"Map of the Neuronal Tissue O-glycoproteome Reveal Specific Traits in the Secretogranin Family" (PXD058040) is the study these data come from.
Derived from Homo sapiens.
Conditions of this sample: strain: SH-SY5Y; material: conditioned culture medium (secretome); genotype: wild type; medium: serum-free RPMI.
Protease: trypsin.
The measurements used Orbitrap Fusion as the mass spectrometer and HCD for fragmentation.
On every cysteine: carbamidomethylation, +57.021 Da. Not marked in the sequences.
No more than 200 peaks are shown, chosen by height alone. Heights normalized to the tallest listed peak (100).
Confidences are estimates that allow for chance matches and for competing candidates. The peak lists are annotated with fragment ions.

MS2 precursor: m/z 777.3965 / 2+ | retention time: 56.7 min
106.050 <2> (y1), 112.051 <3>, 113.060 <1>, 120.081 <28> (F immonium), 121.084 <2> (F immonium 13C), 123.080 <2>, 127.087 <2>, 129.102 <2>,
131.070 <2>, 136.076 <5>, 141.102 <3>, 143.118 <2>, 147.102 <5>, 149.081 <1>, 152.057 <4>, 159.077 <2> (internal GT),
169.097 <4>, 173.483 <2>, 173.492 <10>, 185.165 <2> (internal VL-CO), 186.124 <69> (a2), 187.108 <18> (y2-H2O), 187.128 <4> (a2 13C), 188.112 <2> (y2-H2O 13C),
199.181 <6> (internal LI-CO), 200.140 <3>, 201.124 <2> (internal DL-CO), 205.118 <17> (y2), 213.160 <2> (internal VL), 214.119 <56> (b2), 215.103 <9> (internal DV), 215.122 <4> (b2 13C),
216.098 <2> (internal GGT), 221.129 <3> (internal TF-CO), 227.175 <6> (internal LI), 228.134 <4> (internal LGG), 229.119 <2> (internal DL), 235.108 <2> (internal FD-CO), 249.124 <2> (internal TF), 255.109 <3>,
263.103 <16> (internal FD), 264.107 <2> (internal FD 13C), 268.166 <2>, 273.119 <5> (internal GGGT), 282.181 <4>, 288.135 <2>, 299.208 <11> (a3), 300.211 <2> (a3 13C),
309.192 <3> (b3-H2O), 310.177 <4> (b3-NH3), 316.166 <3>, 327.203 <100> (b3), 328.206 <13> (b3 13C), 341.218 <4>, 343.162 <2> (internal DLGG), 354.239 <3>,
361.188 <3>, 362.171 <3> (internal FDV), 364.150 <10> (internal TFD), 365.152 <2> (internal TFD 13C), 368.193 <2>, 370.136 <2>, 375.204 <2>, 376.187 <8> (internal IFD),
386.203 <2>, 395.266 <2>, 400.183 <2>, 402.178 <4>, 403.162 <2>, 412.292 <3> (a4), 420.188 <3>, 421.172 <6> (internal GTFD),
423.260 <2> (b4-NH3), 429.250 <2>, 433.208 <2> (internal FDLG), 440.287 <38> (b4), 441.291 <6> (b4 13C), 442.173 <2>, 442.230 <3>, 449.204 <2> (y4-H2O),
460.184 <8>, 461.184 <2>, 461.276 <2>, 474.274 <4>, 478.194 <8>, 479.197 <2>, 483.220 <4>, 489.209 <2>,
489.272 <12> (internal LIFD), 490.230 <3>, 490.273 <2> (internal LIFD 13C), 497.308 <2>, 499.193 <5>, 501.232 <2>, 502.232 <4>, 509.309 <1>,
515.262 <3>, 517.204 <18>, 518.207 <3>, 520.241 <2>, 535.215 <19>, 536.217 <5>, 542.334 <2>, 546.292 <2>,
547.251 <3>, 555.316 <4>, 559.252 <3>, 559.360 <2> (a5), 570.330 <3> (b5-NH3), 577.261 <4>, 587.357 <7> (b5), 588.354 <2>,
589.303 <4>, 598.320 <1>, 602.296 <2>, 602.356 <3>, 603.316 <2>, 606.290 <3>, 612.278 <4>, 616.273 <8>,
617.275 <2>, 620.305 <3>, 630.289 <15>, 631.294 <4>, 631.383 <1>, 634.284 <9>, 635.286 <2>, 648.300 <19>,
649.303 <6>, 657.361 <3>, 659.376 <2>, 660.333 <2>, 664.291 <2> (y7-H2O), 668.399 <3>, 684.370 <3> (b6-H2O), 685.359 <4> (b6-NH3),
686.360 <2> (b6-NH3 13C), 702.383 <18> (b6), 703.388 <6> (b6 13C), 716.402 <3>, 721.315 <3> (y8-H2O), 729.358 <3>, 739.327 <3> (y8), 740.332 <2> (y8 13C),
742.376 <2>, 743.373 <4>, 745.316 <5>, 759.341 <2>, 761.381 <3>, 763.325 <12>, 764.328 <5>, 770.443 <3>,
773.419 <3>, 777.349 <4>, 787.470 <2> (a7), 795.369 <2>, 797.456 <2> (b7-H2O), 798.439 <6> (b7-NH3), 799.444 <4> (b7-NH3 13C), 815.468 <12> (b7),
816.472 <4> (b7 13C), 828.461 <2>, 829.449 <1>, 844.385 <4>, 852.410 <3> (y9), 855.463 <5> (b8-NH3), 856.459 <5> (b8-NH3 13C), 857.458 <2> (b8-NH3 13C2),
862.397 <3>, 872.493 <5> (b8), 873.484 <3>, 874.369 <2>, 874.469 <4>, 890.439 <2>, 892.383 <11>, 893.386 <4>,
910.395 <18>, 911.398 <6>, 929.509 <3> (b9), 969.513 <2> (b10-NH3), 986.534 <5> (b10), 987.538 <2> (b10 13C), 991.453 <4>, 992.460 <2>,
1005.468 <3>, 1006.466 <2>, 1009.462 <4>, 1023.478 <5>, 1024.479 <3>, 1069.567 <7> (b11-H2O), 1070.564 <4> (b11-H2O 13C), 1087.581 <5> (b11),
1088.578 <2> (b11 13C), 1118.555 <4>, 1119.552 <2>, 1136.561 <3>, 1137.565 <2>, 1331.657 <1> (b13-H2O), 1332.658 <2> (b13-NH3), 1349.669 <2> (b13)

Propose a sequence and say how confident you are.
NVLIFDLGGGTFDVS (confidence 99%)

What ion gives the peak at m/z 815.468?
The signal at m/z 815.468 corresponds to b7, namely the first 7 residues (NVLIFDL), charge 1+.

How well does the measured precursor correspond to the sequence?
m/z calculated: 777.3959. Resulting error: +0.7 ppm.

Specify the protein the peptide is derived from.
Heat shock-related 70 kDa protein 2 (HSPA2, P54652), residues 197 to 211 (shared; other genes: 4).

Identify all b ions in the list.
b2, b3, b4, b5, b6, b7, b8, b9, b10, b11 and b13.